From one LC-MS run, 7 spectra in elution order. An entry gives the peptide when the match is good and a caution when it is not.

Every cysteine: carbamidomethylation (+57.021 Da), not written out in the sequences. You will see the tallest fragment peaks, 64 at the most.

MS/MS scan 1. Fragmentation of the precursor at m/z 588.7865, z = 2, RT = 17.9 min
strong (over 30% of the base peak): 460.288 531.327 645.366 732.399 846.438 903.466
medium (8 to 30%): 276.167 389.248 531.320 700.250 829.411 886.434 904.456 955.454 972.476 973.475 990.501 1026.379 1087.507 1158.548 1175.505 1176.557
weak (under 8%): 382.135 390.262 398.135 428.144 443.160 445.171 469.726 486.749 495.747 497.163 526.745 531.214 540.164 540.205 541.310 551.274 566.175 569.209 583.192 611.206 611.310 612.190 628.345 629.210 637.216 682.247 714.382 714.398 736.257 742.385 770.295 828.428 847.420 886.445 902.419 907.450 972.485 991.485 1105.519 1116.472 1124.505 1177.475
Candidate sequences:
#1 AN(deam)SGNSNAAITR 0.98
Annotated peaks: y2 = 276.167, y3 = 389.248, b5-NH3 = 428.144, b5 = 445.171, y4 = 460.288, y10-H2O(2+) = 486.749, y10(2+) = 495.747, y5 = 531.327, y6-NH3 = 628.345, b7-NH3 = 629.210, y6 = 645.366, b8-NH3 = 700.250, y7-H2O = 714.382, y7 = 732.399, b9-H2O = 770.295, y8-H2O = 828.428, y8-NH3 = 829.411, y8 = 846.438, y9-NH3 = 886.434, y9 = 903.466, y10-H2O = 972.485, y10-NH3 = 973.475, y10 = 990.501, y11-H2O = 1087.507, y11 = 1105.519, p = 1176.557

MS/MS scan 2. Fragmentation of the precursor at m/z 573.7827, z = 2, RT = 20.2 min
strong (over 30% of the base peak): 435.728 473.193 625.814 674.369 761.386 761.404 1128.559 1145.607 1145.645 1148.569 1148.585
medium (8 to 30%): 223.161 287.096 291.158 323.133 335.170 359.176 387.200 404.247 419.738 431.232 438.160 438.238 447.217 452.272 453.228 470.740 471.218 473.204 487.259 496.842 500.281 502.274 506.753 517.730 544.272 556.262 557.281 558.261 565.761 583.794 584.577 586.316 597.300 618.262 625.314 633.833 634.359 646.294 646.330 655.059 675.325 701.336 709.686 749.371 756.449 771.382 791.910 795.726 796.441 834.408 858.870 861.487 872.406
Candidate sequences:
#1 GDNVSVHYAGK 0.45
Annotated peaks: b3 = 287.096, y4 = 438.238, b5 = 473.204, y5-NH3 = 558.261, y6 = 674.369, y7 = 761.386, b8 = 872.406

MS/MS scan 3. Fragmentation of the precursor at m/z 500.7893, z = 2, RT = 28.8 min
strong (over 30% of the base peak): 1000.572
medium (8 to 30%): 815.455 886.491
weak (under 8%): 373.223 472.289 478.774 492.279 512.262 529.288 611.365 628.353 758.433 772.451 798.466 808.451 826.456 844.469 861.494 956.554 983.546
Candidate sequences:
#1 PAGFRVPTR 0.90
Annotated peaks: y3 = 373.223, y4 = 472.289, p-NH3(2+) = 492.279, b5-NH3 = 512.262, b5 = 529.288, y5-NH3 = 611.365, b6 = 628.353, y6-NH3 = 758.433, a8 = 798.466, b8-H2O = 808.451, y7-NH3 = 815.455, b8 = 826.456, y8-NH3 = 886.491, p = 1000.572

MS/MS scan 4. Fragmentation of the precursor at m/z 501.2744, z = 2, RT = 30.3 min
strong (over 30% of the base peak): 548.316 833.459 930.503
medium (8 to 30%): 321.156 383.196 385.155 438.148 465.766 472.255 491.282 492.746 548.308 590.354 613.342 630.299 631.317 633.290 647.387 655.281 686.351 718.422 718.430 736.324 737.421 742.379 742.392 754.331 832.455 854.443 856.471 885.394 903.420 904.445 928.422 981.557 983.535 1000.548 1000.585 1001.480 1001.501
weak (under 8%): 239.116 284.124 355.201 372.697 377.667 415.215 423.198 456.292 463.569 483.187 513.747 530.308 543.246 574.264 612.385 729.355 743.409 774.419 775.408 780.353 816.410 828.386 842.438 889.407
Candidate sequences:
#1 APN(deam)AVPIYR 0.99
Annotated peaks: b3 = 284.124, y2-NH3 = 321.156, y4-H2O = 530.308, y4 = 548.316, y5 = 647.387, y6 = 718.422, y7 = 833.459, y8 = 930.503

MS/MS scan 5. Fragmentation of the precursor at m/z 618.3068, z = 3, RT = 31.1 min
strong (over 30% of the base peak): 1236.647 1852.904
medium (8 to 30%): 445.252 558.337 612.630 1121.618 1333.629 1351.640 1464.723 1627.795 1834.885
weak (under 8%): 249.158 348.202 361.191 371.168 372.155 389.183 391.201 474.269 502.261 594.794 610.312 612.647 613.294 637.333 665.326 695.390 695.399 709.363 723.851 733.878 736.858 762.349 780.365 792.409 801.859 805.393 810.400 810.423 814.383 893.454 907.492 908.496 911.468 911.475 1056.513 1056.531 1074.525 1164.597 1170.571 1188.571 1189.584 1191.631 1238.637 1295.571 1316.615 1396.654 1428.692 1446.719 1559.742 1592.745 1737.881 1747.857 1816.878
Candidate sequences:
#1 N(-nh3)KYIYNYTDHLGNVR 0.75
Annotated peaks: y6(2+) = 348.202, a3 = 361.191, b3-H2O = 371.168, b3-NH3 = 372.155, b3 = 389.183, y4 = 445.252, a4 = 474.269, b4 = 502.261, y5 = 558.337, y10(2+) = 594.794, p-NH3(3+) = 612.630, a5 = 637.333, b5 = 665.326, y6 = 695.399, y12-H2O(2+) = 723.851, b6-NH3 = 762.349, y7-H2O = 792.409, y13-H2O(2+) = 805.393, y7 = 810.423, y13(2+) = 814.383, y8-H2O = 893.454, y8 = 911.468, y9-H2O = 1056.531, y9 = 1074.525, y10-H2O = 1170.571, y10 = 1188.571, b10 = 1295.571, y11-H2O = 1333.629, y11 = 1351.640, y12-H2O = 1446.719, y12 = 1464.723, y13 = 1627.795, y14-H2O = 1737.881, p = 1852.904

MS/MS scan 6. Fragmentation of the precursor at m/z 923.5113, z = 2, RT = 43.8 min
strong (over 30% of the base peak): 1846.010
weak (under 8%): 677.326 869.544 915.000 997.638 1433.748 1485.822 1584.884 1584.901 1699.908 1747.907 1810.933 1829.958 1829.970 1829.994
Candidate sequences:
#1 FNVTNTGDKPLVLSNVK 0.90
Annotated peaks: b6 = 677.326, y8 = 869.544, p-NH3(2+) = 915.000, y9 = 997.638, y14 = 1485.822, y15 = 1584.901, b16 = 1699.908, p = 1846.010

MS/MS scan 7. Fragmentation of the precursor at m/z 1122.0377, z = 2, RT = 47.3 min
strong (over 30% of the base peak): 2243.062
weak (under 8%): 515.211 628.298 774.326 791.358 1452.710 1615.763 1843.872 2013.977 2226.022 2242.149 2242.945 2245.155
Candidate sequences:
#1 NDAVDIYPSQ(deam)VKDMMTISSK 0.75
Annotated peaks: b5 = 515.211, b6 = 628.298, b7-NH3 = 774.326, b7 = 791.358, y13 = 1452.710, y14 = 1615.763, y16 = 1843.872, y18 = 2013.977, p = 2243.062

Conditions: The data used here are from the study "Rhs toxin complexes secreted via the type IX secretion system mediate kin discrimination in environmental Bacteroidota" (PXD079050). The sample originates from Chryseobacterium nematophagum. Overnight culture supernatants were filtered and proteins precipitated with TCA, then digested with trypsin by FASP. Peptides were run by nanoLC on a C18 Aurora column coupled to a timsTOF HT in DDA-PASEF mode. Sample conditions: material: culture supernatant (secreted proteins); genotype: wild type; time: overnight culture; extract: TCA precipitation. Enzyme used for proteolysis: trypsin. The mass spectrometer used for acquisition was timsTOF HT.